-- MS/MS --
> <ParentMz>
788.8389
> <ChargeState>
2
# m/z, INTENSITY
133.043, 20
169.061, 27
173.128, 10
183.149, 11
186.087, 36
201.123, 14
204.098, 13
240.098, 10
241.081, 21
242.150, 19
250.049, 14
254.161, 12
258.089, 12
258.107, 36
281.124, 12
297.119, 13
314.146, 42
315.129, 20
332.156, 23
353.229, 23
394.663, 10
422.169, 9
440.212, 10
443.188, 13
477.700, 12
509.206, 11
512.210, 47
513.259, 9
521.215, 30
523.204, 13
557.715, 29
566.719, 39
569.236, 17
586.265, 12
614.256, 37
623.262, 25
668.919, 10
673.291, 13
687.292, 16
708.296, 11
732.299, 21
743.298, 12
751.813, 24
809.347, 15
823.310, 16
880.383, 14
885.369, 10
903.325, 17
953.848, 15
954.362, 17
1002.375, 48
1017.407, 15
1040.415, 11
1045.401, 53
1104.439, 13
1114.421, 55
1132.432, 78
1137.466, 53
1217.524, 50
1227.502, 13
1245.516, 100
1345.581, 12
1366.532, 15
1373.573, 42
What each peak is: 422.169 is y3 | 708.296 is y6 | 809.347 is y7 | 880.383 is y8 | 1040.415 is y9 | 1137.466 is y10 | 569.236 is y10^2 | 1366.532 is y12 | 732.299 is y13^2 | 440.212 is b4 | 183.149 is a2 | 133.043 is C(cam) immonium
Match: LPS[+27.9949]NPC[+57.0215]ATTNAC[+57.0215]DK
P(correct): 40%
Measured neutral mass: 1575.663 Da

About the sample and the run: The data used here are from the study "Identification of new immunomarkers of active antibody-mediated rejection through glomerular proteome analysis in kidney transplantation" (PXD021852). The biological source of the sample is Homo sapiens. Digestion enzyme: trypsin. Run on Orbitrap Fusion Lumos.